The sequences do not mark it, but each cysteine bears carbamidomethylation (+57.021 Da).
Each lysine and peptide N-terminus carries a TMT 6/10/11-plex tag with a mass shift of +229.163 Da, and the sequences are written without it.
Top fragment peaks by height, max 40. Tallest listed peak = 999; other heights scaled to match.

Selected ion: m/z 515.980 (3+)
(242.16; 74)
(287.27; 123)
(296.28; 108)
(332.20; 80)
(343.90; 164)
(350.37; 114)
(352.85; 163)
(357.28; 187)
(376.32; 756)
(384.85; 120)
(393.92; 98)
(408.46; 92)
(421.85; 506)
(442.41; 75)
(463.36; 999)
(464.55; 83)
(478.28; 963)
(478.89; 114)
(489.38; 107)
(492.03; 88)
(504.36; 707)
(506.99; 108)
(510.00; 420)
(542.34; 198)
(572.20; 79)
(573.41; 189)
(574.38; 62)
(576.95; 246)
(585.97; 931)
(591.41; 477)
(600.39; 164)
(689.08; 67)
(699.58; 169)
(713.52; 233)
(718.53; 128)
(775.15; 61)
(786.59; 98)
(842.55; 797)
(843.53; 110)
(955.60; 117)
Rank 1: EQIIELQSK, probability 99%
PTMs: only the fixed ones | Elemental formula: C63[13C]8H122N14[15N]2O21 | Theoretical neutral mass: 1544.9180 Da | Explained intensity: 76% | Backbone bonds with an ion: 6 of 8 | Protein: RB1-inducible coiled-coil protein 1 (RB1CC1, Q8TDY2) | Position in protein: 1174-1182 | Organism: Homo sapiens | Observed mass: 1544.918 Da | Order not shown by the fragments: E1-I3
Fragment assignments: y1 +K = 376.32 | y2 +S = 463.36 | y3 +Q = 591.41 | y3^2 = 296.28 | y4^2 +L = 352.85 | b3 +EQI = 600.39 | b4 +I = 713.52 | b4^2 = 357.28 | b5 +E = 842.55 | b5^2 = 421.85 | b6 +L = 955.60 | b6^2 = 478.28 | b7^2 +Q = 542.34 | b8^2 +S = 585.97 | y3-H2O = 573.41 | y4-H2O^2 = 343.90 | y5-H2O^2 = 408.46 | b8-H2O^2 = 576.95 | precursor-H2O^3 = 510.00 | y2 M+1 = 464.55 | b5 M+1 = 843.53

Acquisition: The sample analysed here came from Homo sapiens. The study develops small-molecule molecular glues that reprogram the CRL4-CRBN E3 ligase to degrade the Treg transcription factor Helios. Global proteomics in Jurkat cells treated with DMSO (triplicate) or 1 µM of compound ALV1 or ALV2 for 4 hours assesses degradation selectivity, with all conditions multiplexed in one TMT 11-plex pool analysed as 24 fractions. The sample: run type: fraction series; strain: Jurkat; material: cells; health: T-cell acute lymphoblastic leukemia cell line; time: 4 hours; tmt channels: vehicle (DMSO) x3, ALV1 1 µM, ALV2 1 µM; fraction: 16. The proteins underwent trypsin digestion. Instrument: Orbitrap Fusion Lumos (fragmentation by CID). Fragments were measured at unit resolution, so match them within 0.5 m/z.